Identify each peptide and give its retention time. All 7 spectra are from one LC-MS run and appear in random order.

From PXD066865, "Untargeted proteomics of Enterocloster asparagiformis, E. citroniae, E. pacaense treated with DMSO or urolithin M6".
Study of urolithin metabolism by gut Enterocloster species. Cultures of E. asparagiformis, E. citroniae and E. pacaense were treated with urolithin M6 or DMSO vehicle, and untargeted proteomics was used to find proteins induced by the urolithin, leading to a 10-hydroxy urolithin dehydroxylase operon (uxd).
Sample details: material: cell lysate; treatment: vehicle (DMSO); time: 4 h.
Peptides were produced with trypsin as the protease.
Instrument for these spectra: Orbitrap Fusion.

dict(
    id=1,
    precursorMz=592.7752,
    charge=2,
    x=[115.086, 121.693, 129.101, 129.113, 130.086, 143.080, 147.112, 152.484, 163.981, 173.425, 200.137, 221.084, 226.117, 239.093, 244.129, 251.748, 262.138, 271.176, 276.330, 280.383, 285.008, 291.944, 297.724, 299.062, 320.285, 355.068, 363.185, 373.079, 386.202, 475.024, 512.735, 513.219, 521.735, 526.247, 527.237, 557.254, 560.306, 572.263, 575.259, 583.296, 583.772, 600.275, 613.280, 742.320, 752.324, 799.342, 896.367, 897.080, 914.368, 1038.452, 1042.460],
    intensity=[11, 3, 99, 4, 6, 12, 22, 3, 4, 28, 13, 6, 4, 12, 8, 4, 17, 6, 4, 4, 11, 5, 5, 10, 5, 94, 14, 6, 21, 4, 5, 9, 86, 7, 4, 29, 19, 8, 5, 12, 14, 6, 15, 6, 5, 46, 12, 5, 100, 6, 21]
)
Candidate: AAKDGESYTDK
Confidence: 99%
Annotation: a2 = 115.09, y1-18 = 129.10, y1-17 = 130.09, b2 = 143.08, y1 = 147.11, int. AK = 200.14, y2-18 = 244.13, y2 = 262.14, b3 = 271.18, y3 = 363.19, b4 = 386.20, y9-18^2 = 512.74, y9-17^2 = 513.22, y9^2 = 521.74, y4 = 526.25, y10^2 = 557.25, b6 = 572.26, precursor-18^2 = 583.77, y5 = 613.28, y6 = 742.32, y7 = 799.34, y8-18 = 896.37, y8 = 914.37, y9 = 1042.46
Eluted at 22.1 min

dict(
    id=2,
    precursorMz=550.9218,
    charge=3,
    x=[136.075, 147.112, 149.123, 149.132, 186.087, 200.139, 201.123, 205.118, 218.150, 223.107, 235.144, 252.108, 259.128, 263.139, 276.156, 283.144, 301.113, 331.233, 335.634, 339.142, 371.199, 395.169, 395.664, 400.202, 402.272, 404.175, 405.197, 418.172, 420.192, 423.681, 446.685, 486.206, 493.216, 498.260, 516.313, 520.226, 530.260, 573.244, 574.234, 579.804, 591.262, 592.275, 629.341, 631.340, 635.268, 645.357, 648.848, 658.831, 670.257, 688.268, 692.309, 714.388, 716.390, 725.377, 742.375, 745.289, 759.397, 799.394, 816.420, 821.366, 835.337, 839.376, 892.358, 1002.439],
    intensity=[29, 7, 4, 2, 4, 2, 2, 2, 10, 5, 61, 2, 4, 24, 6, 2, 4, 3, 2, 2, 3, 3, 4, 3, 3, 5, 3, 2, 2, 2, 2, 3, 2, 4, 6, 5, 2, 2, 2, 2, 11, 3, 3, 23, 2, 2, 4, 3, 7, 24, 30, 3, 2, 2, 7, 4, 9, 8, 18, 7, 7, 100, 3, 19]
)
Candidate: GGHSFSDFGQDNAIAK
Confidence: 99%
Annotation: y1 = 147.11, y2-18 = 200.14, y2-17 = 201.12, y2 = 218.15, b3 = 252.11, int. GQD = 301.11, y3 = 331.23, b7-18^2 = 335.63, b4 = 339.14, y7-18^2 = 371.20, y8-17^2 = 400.20, y4 = 402.27, b8^2 = 418.17, b9^2 = 446.69, b5 = 486.21, y5 = 516.31, b6 = 573.24, y6 = 631.34, b7-18 = 670.26, b7 = 688.27, y7-17 = 742.38, y7 = 759.40, y8-17 = 799.39, y8 = 816.42, b8 = 835.34, b9 = 892.36
Eluted at 70.2 min

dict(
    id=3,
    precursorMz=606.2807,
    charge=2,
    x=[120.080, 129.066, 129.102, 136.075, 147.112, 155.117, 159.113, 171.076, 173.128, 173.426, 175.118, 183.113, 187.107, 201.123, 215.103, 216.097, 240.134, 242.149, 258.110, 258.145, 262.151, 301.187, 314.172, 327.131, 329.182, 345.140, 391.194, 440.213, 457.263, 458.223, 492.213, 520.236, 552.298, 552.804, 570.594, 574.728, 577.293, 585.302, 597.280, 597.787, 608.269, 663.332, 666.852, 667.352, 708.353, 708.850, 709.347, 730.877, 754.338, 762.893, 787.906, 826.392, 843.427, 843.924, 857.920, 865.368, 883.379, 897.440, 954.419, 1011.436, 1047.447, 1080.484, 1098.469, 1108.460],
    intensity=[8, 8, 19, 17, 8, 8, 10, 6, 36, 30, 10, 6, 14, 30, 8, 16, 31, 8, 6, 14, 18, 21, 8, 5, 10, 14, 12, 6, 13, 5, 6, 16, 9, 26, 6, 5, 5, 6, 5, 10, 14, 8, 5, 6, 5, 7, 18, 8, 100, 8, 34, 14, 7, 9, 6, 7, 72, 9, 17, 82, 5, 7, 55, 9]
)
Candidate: LSGAEFSEESR
Confidence: 99%
Annotation: Imm-F = 120.08, int. GA = 129.07, a2 = 173.13, y1 = 175.12, b2-18 = 183.11, b2 = 201.12, int. SGA = 216.10, b3-18 = 240.13, int. GAE = 258.11, b3 = 258.15, y2 = 262.15, a4 = 301.19, b4 = 329.18, int. SGAE = 345.14, y3 = 391.19, b5-18 = 440.21, b5 = 458.22, y4 = 520.24, precursor-18^2 = 597.28, y6 = 754.34, y7-18 = 865.37, y7 = 883.38, y8 = 954.42, y9 = 1011.44, y10 = 1098.47
Eluted at 59.4 min

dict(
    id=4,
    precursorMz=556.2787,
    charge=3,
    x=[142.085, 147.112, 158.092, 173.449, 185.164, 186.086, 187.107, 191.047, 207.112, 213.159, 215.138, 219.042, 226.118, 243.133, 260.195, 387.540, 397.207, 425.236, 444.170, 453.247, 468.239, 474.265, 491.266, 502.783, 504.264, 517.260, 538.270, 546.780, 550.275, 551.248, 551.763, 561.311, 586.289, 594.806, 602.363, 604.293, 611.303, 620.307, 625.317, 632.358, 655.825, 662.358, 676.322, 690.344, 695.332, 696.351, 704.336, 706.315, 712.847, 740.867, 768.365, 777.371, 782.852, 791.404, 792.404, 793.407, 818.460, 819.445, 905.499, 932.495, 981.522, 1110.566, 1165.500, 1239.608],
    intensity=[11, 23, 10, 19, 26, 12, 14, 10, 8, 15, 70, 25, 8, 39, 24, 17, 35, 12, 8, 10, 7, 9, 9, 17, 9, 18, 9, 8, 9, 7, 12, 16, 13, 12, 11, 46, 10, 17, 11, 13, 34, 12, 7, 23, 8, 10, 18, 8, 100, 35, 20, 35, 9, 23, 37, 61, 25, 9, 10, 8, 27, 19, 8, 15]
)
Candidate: LENAEEYSVKDEIK
Confidence: 99%
Annotation: y1 = 147.11, int. NA-28 = 158.09, int. NA = 186.09, int. SV = 187.11, a2 = 215.14, b2 = 243.13, y2 = 260.20, int. ENAE = 444.17, y8^2 = 491.27, y4 = 504.26, y9-18^2 = 546.78, precursor-18^3 = 550.28, y10-18^2 = 611.30, y10^2 = 620.31, y5 = 632.36, y11^2 = 655.83, y12-17^2 = 704.34, y12^2 = 712.85, y13-18^2 = 768.37, y13^2 = 777.37, y7 = 818.46, y8 = 981.52, y9 = 1110.57, y10 = 1239.61
Eluted at 65.7 min

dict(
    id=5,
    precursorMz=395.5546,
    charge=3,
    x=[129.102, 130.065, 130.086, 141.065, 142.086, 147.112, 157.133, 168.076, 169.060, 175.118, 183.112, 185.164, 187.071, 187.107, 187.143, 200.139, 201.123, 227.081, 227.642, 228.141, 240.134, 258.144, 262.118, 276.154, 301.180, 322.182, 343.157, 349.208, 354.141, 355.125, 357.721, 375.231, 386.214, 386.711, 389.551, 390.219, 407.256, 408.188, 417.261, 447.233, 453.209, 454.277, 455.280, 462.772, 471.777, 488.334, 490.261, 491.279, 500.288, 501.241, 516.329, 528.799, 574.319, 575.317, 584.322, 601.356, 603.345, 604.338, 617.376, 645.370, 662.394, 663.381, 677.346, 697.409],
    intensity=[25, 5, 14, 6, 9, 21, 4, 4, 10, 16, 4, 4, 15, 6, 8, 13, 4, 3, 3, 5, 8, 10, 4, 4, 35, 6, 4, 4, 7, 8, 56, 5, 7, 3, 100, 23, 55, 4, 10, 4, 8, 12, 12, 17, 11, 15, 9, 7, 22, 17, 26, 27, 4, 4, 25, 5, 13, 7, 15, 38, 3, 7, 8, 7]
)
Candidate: QGGEVIGNRVR
Confidence: 99%
Annotation: b2-18 = 168.08, b2-17 = 169.06, y1 = 175.12, int. GE = 187.07, y5^2 = 301.18, y6-17^2 = 349.21, b4-18 = 354.14, b4-17 = 355.13, y6^2 = 357.72, precursor-18^3 = 389.55, y7^2 = 407.26, b9-18^2 = 447.23, b5-18 = 453.21, y8-18^2 = 462.77, y8^2 = 471.78, y9-18^2 = 491.28, y9^2 = 500.29, y10^2 = 528.80, y5-17 = 584.32, y5 = 601.36, y6-17 = 697.41
Eluted at 37.0 min

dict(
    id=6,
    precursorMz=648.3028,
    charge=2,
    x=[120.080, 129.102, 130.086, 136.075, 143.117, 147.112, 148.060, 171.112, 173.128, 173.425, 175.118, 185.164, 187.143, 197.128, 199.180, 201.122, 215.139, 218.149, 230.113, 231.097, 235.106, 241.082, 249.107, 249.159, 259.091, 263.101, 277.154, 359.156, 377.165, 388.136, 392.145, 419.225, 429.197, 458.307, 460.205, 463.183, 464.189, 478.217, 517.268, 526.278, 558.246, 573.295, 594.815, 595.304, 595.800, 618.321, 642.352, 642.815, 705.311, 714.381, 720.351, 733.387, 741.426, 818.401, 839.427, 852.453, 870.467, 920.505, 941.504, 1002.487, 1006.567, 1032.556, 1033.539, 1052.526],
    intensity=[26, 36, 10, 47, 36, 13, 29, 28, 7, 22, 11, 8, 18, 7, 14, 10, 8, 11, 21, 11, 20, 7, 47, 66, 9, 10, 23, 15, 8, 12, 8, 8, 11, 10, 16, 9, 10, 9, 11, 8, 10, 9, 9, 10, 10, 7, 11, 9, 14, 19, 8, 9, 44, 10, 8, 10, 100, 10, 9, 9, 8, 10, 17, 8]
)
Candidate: AVEEEFLTQTE
Confidence: 99%
Annotation: Imm-F = 120.08, a2 = 143.12, y1 = 148.06, b2 = 171.11, y2-18 = 231.10, y2 = 249.11, y3-18 = 359.16, y3 = 377.17, int. EEE = 388.14, b4 = 429.20, y4-18 = 460.21, y4 = 478.22, b5 = 558.25, y5-18 = 573.30, b6 = 705.31, y6-18 = 720.35, b7 = 818.40
Eluted at 100.2 min

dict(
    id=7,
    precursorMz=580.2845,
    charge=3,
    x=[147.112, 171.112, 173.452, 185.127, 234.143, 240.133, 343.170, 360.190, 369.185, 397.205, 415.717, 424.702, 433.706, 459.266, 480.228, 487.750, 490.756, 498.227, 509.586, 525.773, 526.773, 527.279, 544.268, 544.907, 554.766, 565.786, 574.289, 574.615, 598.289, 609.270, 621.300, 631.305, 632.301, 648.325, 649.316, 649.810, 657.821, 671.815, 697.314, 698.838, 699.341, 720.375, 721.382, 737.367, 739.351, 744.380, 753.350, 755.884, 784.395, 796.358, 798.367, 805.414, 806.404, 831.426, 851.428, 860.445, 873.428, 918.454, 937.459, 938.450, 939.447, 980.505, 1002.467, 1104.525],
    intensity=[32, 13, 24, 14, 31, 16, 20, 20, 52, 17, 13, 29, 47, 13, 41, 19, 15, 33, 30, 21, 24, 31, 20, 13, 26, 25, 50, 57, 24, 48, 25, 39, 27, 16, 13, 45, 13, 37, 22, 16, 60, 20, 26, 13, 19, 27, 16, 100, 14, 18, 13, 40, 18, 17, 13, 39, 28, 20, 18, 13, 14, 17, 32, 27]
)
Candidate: ARDHEKEELSFYSK
Confidence: 99%
Annotation: y1 = 147.11, y2 = 234.14, b3 = 343.17, b6^2 = 369.19, y3 = 397.21, b7-18^2 = 424.70, b7^2 = 433.71, b4 = 480.23, b8^2 = 498.23, y4 = 544.27, b9^2 = 554.77, y9^2 = 565.79, b10^2 = 598.29, b5 = 609.27, y10-18^2 = 621.30, y5 = 631.31, b11^2 = 671.82, y11^2 = 698.84, b6 = 737.37, y6 = 744.38, b12^2 = 753.35, y7 = 873.43, y8 = 1002.47
Eluted at 50.8 min